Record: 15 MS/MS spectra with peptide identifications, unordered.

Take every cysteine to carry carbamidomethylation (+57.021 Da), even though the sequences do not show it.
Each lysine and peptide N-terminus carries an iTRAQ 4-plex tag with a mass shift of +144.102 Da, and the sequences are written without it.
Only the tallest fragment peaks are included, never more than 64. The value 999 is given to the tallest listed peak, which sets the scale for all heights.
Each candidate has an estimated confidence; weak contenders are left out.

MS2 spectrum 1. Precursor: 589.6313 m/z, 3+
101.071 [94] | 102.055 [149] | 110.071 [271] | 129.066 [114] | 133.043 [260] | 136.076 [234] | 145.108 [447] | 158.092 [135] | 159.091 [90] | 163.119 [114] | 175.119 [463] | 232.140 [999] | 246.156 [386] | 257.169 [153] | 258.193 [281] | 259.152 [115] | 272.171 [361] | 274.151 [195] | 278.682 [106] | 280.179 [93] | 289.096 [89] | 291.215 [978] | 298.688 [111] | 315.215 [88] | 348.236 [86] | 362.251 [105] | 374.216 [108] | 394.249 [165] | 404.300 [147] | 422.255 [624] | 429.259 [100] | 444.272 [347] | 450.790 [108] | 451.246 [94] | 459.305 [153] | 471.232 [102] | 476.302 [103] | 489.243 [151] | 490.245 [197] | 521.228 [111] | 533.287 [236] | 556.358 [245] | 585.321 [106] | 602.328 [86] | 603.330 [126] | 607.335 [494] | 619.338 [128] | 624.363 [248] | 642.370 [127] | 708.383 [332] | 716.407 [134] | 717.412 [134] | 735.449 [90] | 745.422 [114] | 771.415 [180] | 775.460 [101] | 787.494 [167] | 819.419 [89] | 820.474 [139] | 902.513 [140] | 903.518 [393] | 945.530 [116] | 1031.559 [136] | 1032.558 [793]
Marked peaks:
291.215,y1
422.255,y2
607.335,y4
145.108,tag ion
444.272,b2
708.383,y5
258.193,b1
133.043,imm. C(cam)
624.363,b4-H2O
533.287,y3-NH3
771.415,b5
102.055,imm. E
642.370,b4
101.071,imm. Q
159.091,imm. W
819.419,y6-NH3
Proposed peptide: IWPTECQTGQMK (near certain, 99%)
Precursor error: -0.8 ppm
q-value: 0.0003
Protein's organism: Mus musculus

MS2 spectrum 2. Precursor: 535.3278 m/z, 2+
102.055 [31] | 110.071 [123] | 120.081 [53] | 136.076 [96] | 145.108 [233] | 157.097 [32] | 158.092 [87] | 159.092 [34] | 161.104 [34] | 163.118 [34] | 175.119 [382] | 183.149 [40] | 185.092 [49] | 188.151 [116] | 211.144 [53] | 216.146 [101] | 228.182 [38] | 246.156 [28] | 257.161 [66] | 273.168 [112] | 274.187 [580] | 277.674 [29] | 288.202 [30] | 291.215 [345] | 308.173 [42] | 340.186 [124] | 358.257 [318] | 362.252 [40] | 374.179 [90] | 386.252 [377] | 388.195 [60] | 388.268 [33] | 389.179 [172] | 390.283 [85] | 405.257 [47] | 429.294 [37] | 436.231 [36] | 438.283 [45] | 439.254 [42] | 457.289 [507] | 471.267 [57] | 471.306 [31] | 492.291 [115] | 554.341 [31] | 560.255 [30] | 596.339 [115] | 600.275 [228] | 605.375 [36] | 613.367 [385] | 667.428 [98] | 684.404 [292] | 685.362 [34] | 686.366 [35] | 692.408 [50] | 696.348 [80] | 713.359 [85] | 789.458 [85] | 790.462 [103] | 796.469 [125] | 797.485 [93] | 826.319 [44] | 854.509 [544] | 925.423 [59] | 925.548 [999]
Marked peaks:
274.187,y2
854.509,y8
457.289,b4
613.367,y5
175.119,y1
386.252,b3
358.257,a3
684.404,y6
145.108,tag ion
796.469,b7
340.186,internal-PLE
188.151,a1
596.339,y5-NH3
273.168,b2
216.146,b1
667.428,b6
797.485,y7
158.092,y1-NH3
257.161,y2-NH3
211.144,internal-PL
439.254,internal-PLEV
183.149,internal-PL-CO
429.294,a4
554.341,b5
102.055,imm. E
Proposed peptide: AGLAPLEVR (near certain, 99%)
Precursor error: -0.3 ppm
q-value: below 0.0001
Protein's organism: Mus musculus

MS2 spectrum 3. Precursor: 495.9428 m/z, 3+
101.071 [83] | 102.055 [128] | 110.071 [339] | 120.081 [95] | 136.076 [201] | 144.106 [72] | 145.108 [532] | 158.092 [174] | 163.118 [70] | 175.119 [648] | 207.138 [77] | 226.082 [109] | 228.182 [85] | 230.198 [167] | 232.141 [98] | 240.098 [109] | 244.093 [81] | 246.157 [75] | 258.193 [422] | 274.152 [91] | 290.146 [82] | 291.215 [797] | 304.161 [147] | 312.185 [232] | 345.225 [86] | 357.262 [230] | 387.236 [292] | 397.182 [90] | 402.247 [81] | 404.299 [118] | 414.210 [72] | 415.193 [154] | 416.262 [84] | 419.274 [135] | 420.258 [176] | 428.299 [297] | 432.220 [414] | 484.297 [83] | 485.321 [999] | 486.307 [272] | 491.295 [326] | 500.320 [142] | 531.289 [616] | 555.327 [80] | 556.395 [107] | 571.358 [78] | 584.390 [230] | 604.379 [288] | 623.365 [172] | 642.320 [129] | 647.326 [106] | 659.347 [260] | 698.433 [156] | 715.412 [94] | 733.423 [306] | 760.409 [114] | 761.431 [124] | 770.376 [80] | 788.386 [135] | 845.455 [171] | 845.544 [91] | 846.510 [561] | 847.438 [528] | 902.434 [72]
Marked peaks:
485.321,b4
175.119,y1
531.289,y4
145.108,tag ion
258.193,b1
432.220,y3
428.299,b3
659.347,y5
357.262,b2
584.390,b5
158.092,y1-NH3
230.198,a1
698.433,b6
415.193,y3-NH3
304.161,y2
788.386,y6
642.320,y5-NH3
102.055,imm. E
226.082,internal-NE-H2O
556.395,a5
101.071,imm. Q
244.093,internal-NE
770.376,y6-H2O
902.434,y7
414.210,y3-H2O
Proposed peptide: LVAGVNEQVQER (near certain, 99%)
Precursor error: -0.2 ppm
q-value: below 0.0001
Protein's organism: Mus musculus

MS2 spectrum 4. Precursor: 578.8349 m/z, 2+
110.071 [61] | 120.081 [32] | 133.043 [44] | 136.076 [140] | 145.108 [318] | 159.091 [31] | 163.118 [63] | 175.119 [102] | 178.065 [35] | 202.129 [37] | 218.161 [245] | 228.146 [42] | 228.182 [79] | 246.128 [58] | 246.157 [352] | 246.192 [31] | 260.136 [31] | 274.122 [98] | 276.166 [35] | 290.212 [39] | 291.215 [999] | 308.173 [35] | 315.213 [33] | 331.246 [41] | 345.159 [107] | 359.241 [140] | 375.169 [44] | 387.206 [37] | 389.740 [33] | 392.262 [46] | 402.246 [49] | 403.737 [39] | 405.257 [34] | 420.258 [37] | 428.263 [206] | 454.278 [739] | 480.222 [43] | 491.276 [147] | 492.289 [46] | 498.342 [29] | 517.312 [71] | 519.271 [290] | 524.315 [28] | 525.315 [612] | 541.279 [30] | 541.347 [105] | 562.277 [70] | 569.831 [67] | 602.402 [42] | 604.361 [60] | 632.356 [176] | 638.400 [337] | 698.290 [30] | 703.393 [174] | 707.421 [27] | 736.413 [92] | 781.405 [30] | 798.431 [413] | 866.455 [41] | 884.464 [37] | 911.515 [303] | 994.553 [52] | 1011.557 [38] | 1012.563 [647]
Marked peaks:
291.215,y1
454.278,y2
525.315,y3
798.431,y5
246.157,b1
638.400,y4
145.108,tag ion
911.515,y6
519.271,b3
218.161,a1
632.356,b4
703.393,b5
491.276,a3
136.076,imm. Y
359.241,b2
345.159,internal-CLA
274.122,internal-LC
569.831,precursor-H2O++
604.361,a4
246.128,internal-LC-CO
133.043,imm. C(cam)
331.246,a2
866.455,b6
387.206,internal-LCL
781.405,y5-NH3
Proposed peptide: TLCLAYK (near certain, 99%)
Precursor error: -1.1 ppm
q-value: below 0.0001
Protein's organism: Mus musculus

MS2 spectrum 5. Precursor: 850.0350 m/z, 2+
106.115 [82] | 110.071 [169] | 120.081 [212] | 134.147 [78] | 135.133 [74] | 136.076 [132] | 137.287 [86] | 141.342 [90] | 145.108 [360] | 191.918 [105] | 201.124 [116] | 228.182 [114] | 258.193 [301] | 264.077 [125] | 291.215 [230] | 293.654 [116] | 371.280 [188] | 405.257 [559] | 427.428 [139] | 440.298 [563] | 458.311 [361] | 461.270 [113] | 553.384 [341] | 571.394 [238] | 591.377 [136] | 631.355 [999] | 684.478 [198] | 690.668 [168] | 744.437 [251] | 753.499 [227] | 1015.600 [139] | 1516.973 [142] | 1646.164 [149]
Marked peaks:
631.355,y4
440.298,b3-H2O
405.257,y2
458.311,b3
145.108,tag ion
553.384,b4-H2O
258.193,b1
744.437,y5
571.394,b4
291.215,y1
753.499,b6-H2O
684.478,b5
371.280,b2
1015.600,y8
201.124,internal-LS
Proposed peptide: LLSLISIALPENK (near certain, 99%)
Precursor error: +1.1 ppm
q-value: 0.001
Protein's organism: Mus musculus

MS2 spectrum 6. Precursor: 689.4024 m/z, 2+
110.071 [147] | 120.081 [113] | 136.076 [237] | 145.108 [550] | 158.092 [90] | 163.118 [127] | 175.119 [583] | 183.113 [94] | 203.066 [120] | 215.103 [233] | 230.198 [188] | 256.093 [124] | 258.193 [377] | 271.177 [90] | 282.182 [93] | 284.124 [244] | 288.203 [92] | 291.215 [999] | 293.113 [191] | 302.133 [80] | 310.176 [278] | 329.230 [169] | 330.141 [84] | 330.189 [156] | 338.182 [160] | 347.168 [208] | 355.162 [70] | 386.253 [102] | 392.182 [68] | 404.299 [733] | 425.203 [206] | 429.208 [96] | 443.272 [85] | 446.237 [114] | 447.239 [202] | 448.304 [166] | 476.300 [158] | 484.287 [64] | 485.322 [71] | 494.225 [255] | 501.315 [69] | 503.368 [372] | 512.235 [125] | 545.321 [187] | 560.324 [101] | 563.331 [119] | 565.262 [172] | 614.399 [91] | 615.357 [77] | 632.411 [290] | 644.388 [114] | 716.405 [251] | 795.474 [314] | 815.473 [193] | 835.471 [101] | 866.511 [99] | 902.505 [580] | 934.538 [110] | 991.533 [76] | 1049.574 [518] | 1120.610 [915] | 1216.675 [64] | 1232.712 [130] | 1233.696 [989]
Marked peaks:
1120.610,y10
175.119,y1
902.505,y8
145.108,tag ion
1049.574,y9
258.193,b1
716.405,y6
815.473,y7
230.198,a1
545.321,b4-H2O
329.230,b2
448.304,a3
476.300,b3
563.331,b4
644.388,b5-H2O
120.081,imm. F
429.208,internal-VTNN
288.203,y2
271.177,y2-NH3
158.092,y1-NH3
330.141,internal-TNN
615.357,y5
991.533,b8
501.315,y4
484.287,y4-NH3
Proposed peptide: LAFSVTNNVIR (near certain, 99%)
Precursor error: +0.3 ppm
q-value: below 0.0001
Protein's organism: Mus musculus

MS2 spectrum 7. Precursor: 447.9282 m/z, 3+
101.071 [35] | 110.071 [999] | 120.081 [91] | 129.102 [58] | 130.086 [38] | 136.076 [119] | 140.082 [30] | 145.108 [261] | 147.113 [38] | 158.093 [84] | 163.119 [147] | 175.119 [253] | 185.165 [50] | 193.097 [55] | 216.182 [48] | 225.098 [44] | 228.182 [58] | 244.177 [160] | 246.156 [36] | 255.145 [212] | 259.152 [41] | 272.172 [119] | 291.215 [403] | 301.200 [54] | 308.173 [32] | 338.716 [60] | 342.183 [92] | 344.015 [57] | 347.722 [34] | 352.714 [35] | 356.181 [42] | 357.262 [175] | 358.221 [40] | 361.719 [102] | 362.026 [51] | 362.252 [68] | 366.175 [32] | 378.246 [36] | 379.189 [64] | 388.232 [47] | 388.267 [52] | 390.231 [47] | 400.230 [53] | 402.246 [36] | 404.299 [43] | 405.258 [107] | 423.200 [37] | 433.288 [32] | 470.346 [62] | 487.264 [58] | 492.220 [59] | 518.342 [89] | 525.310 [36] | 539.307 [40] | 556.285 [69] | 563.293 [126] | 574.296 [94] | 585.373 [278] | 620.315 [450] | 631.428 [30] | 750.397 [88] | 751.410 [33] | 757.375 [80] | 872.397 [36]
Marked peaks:
110.071,imm. H
291.215,y1
145.108,tag ion
405.258,y2
574.296,b4
518.342,y3
556.285,b4-H2O
487.264,b3
388.232,y2-NH3
356.181,b5++
259.152,b1
358.221,b2
631.428,y4
Proposed peptide: NVESHLLNK (near certain, 99%)
Precursor error: -2.1 ppm
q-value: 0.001
Protein's organism: Mus musculus

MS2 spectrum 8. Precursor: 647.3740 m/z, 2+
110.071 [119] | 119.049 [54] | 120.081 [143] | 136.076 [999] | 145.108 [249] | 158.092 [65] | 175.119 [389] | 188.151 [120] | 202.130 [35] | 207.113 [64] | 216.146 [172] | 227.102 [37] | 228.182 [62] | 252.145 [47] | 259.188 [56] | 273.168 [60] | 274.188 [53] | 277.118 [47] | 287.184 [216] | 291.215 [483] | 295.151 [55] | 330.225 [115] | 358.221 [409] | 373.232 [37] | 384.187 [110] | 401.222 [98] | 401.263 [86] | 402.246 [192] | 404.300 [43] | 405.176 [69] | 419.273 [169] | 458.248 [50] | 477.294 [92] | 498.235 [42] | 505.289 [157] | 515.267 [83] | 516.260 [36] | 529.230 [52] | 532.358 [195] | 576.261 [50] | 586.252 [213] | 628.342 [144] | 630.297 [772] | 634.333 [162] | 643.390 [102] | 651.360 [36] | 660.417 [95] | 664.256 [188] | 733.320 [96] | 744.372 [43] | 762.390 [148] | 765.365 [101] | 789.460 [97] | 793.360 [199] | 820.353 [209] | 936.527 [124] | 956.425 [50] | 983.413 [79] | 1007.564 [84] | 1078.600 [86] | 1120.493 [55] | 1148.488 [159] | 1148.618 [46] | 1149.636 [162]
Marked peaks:
291.215,y1
358.221,b3
145.108,tag ion
287.184,b2
532.358,y3
402.246,y2-NH3
216.146,b1
419.273,y2
634.333,b5
505.289,b4
762.390,b6
120.081,imm. F
936.527,y6
188.151,a1
330.225,a3
643.390,y4-NH3
789.460,y5
660.417,y4
477.294,a4
401.263,y2-H2O
1078.600,y8
1007.564,y7
405.176,internal-FEQ
259.188,a2
274.188,y1-NH3
Proposed peptide: AAAFEQLQK (near certain, 99%)
Precursor error: +0.2 ppm
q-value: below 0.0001

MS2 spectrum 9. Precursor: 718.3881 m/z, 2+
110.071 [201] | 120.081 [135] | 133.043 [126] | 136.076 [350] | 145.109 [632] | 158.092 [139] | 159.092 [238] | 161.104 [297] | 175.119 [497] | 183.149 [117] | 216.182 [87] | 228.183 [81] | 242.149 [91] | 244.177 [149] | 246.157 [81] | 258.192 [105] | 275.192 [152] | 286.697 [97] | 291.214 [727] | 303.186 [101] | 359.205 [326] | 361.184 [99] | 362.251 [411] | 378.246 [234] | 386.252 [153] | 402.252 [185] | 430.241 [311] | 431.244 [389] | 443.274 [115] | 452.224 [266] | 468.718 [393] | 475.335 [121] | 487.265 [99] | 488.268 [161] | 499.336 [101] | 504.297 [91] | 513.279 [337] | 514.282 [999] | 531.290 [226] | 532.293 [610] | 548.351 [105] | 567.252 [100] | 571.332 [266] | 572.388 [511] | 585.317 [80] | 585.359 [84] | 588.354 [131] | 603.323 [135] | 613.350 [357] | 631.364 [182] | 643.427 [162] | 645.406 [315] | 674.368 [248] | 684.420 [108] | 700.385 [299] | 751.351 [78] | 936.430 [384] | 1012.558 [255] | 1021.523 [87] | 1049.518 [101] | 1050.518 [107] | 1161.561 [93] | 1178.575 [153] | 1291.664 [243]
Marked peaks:
145.109,tag ion
175.119,y1
136.076,imm. Y
452.224,y3
386.252,b2
1178.575,y9
158.092,y1-NH3
1050.518,y8
258.192,b1
499.336,b3
567.252,y4
1161.561,y9-NH3
Proposed peptide: LQLLQEDYNR (very likely, 90%)
Precursor error: +1.9 ppm
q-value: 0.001
Protein's organism: Mus musculus

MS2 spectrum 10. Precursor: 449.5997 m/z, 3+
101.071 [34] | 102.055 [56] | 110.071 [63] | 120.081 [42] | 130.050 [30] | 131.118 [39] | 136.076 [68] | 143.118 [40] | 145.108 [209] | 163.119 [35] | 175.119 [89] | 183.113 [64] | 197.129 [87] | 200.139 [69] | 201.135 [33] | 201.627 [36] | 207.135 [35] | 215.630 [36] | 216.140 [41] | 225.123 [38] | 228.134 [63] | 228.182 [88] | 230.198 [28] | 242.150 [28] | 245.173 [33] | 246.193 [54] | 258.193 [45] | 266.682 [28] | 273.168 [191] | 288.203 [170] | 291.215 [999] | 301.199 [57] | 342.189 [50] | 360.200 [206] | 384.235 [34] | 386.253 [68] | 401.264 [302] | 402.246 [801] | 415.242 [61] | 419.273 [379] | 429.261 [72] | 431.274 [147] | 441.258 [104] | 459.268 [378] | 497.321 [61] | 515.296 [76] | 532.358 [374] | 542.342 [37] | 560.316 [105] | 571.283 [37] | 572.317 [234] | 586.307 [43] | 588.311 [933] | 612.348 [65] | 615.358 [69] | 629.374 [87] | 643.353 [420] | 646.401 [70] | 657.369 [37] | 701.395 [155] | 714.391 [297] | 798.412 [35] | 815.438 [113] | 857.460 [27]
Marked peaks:
291.215,y1
588.311,b4
402.246,y2-NH3
419.273,y2
459.268,b3
532.358,y3
401.264,y2-H2O
145.108,tag ion
360.200,b2
273.168,b1
701.395,b5
431.274,a3
815.438,b6
560.316,a4
441.258,b3-H2O
629.374,y4-NH3
646.401,y4
200.139,internal-IN-CO
228.134,internal-IN
102.055,imm. E
342.189,b2-H2O
571.283,b4-NH3
201.627,y2-NH3++
798.412,b6-NH3
101.071,imm. Q
245.173,a1
266.682,y3++
242.150,internal-LQ
Proposed peptide: QSVEINLQK (near certain, 99%)
Precursor error: -2.7 ppm
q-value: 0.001
Protein's organism: Mus musculus

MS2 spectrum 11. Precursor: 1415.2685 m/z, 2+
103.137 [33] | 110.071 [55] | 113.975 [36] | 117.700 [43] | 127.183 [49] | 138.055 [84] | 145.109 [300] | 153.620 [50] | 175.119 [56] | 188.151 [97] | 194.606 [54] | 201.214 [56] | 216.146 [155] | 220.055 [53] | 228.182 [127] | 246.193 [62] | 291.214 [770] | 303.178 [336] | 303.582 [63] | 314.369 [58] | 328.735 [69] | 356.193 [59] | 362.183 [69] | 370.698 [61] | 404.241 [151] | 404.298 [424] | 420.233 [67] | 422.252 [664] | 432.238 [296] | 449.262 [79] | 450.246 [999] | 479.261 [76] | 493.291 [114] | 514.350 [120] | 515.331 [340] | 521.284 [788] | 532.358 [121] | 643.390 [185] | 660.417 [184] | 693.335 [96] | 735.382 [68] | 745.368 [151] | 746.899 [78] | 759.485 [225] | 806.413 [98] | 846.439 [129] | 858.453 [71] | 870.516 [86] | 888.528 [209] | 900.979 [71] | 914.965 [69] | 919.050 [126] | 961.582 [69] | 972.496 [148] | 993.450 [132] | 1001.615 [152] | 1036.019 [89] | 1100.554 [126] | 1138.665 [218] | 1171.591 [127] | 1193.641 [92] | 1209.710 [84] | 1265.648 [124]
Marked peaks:
450.246,b3
521.284,b4
291.214,y1
422.252,a3
404.298,y2
515.331,y3-NH3
303.178,b2
145.109,tag ion
432.238,b3-H2O
759.485,y5
1138.665,y8
888.528,y6
643.390,y4-NH3
660.417,y4
216.146,b1
1001.615,y7
745.368,internal-PMEDK
993.450,b8
846.439,b13++
919.050,y13++
1265.648,b9
532.358,y3
514.350,y3-H2O
493.291,a4
188.151,a1
1036.019,b16++
870.516,y6-H2O
1209.710,y9
746.899,b11++
479.261,internal-HLEV
858.453,internal-PMEDKL
914.965,b14++
356.193,internal-LNQ
110.071,imm. H
Proposed peptide: ASFAPMEDKLNQAHLEVQQLK (near certain, 99%)
Precursor error: +0.2 ppm
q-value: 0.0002
Protein's organism: Mus musculus

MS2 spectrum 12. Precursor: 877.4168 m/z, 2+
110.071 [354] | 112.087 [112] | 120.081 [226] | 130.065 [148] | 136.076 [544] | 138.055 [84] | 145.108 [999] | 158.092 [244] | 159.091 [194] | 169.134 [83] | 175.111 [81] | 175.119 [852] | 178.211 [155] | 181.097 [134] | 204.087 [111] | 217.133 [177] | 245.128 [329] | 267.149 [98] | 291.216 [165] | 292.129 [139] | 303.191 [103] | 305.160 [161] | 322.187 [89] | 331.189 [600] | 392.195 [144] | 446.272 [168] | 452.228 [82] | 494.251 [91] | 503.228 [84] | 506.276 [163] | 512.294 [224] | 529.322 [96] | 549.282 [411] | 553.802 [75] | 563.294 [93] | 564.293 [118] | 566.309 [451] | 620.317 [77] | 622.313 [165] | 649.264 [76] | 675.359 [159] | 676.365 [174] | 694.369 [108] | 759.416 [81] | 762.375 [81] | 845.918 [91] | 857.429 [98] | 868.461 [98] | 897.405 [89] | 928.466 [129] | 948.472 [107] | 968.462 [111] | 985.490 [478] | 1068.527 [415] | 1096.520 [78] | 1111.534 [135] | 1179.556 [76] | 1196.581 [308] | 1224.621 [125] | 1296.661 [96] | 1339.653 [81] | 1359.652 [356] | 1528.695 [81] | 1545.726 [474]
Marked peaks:
145.108,tag ion
175.119,y1
331.189,b1
136.076,imm. Y
985.490,y8
566.309,y4
1068.527,y9-CH4SO
549.282,y4-NH3
1359.652,y11-CH4SO
245.128,internal-PF
1196.581,y10-CH4SO
158.092,y1-NH3
120.081,imm. F
159.091,imm. W
217.133,internal-PF-CO
622.313,b3
305.160,y2-NH3
392.195,internal-PFF
292.129,internal-YQ
928.466,y7
112.087,imm. R-NH3
968.462,y8-NH3
694.369,y5
303.191,a1
857.429,y6
494.251,b2
322.187,y2
897.405,b6
452.228,y3-NH3
762.375,b5-CH4SO
Proposed peptide: WYQM(ox)GAYQPFFR (near certain, 99%)
Precursor error: -0.8 ppm
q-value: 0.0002
Protein's organism: Mus musculus

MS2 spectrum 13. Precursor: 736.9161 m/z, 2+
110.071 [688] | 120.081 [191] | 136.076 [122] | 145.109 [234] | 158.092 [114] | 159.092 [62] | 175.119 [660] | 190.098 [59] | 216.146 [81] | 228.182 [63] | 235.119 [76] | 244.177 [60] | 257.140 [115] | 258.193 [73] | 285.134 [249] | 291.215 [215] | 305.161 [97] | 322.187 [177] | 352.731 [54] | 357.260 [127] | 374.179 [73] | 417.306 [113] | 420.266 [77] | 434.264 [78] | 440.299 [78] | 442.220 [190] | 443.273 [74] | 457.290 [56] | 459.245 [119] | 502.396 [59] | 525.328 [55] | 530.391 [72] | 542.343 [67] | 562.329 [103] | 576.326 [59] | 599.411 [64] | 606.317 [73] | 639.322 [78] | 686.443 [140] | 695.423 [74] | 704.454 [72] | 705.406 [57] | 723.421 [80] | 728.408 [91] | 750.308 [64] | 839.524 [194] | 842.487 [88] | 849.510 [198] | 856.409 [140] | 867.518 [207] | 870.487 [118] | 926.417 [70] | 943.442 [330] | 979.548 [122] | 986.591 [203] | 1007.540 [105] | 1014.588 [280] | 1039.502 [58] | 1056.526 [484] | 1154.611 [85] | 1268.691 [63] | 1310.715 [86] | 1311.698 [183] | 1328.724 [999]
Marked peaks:
110.071,imm. H
175.119,y1
1056.526,y8
943.442,y7
1014.588,b6
285.134,internal-FH
145.109,tag ion
867.518,b5
986.591,a6
849.510,b5-H2O
839.524,a5
120.081,imm. F
442.220,y3-NH3
322.187,y2
856.409,y6
686.443,b4-H2O
136.076,imm. Y
459.245,y3
257.140,internal-FH-CO
158.092,y1-NH3
417.306,b1
305.161,y2-NH3
728.408,precursor-NH3++
434.264,b5++
606.317,y4
704.454,b4
530.391,b2
926.417,y7-NH3
599.411,b3-H2O
502.396,a2
576.326,b7++
1039.502,y8-NH3
352.731,b4++
Proposed peptide: KLSSYFHFR (near certain, 99%)
Precursor error: -0.2 ppm
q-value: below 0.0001
Protein's organism: Mus musculus

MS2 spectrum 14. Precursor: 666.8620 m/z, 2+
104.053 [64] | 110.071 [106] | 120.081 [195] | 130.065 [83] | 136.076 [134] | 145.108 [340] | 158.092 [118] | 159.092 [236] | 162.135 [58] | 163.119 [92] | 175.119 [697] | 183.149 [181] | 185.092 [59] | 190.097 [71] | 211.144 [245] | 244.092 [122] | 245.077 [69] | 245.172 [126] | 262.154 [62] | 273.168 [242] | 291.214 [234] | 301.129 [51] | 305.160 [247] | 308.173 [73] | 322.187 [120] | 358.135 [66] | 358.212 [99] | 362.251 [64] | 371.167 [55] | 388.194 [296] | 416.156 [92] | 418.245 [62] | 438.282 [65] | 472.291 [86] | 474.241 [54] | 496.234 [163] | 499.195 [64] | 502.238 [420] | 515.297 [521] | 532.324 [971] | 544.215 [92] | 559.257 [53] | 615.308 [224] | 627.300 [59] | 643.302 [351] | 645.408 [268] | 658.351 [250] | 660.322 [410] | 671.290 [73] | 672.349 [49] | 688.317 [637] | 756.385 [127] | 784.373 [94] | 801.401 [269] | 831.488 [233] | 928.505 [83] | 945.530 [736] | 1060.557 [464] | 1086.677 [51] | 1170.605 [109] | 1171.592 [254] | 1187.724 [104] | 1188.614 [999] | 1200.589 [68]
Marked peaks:
532.324,y4
945.530,y7
175.119,y1
688.317,b4
515.297,y4-NH3
1060.557,y8
502.238,b3
660.322,a4
145.108,tag ion
388.194,b2
801.401,b5
645.408,y5
658.351,precursor-NH3++
305.160,y2-NH3
211.144,internal-IP
273.168,b1
159.092,imm. W
831.488,y6
120.081,imm. F
183.149,internal-IP-CO
245.172,a1
322.187,y2
158.092,y1-NH3
358.212,internal-PLF
784.373,b5-NH3
416.156,internal-DNW
928.505,y7-NH3
671.290,b4-NH3
418.245,y3-NH3
371.167,b2-NH3
474.241,a3
301.129,internal-NW
Proposed peptide: QDNWIPLFR (near certain, 99%)
Precursor error: -1.0 ppm
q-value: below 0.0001
Protein's organism: Mus musculus

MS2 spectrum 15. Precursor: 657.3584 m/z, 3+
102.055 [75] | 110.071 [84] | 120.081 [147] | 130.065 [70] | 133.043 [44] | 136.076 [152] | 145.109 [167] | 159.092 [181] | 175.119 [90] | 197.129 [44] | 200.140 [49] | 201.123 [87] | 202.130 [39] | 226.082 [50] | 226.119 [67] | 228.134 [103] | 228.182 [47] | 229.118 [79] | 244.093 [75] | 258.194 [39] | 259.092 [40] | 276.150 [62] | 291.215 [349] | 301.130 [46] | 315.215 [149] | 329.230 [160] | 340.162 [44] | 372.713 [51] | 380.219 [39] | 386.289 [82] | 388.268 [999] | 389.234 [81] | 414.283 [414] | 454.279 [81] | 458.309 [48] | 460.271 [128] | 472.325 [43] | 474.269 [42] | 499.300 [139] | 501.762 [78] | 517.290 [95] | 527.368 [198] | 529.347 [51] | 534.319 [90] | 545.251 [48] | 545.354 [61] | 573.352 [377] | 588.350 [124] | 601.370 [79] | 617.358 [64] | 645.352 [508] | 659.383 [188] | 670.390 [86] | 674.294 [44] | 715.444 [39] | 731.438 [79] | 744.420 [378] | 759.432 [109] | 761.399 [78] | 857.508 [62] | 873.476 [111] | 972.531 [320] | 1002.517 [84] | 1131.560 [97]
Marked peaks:
291.215,y1
145.109,tag ion
136.076,imm. Y
120.081,imm. F
454.279,y2
601.370,b4
761.399,b5
102.055,imm. E
133.043,imm. C(cam)
472.325,b3
258.194,b1
Proposed peptide: ITLECLPQNVGFYK (very likely, 90%)
Precursor error: -2.7 ppm
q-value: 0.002
Protein's organism: Mus musculus

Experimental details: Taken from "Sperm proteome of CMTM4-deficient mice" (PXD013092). Material from Mus musculus was analysed. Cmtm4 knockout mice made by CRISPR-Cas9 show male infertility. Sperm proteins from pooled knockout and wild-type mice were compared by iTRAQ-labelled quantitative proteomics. The sample: material: sperm; itraq mix: Cmtm4 knockout and wild type. Proteins were cut into peptides with trypsin. For these measurements the instrument was Q Exactive.